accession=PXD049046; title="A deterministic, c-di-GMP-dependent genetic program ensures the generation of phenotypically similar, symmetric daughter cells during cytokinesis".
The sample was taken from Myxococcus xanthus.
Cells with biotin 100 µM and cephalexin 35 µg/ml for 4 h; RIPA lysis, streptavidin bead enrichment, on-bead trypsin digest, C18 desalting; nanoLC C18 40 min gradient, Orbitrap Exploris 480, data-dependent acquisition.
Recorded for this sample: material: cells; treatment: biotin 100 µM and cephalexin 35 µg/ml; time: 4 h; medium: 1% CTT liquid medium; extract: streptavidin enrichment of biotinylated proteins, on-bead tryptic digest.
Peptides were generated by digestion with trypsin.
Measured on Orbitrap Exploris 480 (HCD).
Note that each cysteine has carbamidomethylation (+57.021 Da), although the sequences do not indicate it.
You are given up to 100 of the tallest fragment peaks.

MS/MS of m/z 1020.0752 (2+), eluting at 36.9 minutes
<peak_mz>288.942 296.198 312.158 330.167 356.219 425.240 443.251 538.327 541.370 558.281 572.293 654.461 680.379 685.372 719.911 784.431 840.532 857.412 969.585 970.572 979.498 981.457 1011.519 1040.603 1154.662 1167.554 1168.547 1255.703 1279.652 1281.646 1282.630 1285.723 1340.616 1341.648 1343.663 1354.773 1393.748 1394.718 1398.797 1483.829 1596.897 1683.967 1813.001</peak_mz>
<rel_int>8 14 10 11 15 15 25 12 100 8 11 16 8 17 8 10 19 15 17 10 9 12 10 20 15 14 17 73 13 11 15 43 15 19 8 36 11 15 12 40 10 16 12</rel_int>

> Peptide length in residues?
Residues: 18.

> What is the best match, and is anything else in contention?
LIESLEVTNAEWLPVVVK
P(correct): 0.99
Alternative assignments: none found

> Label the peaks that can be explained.
296.198: int. PVV; 312.158: int. IES-H2O; 330.167: int. IES; 356.219: b3; 425.240: b4-H2O; 443.251: b4; 538.327: b5-H2O; 541.370: y5; 654.461: y6; 685.372: b6; 784.431: b7; 840.532: y7; 969.585: y8; 1040.603: y9; 1154.662: y10; 1255.703: y11; 1354.773: y12; 1483.829: y13; 1596.897: y14; 1813.001: y16

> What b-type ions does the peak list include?
b3, b4, b6 and b7.

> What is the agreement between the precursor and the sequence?
The calculated m/z is 1020.0748, so the error is +0.4 ppm.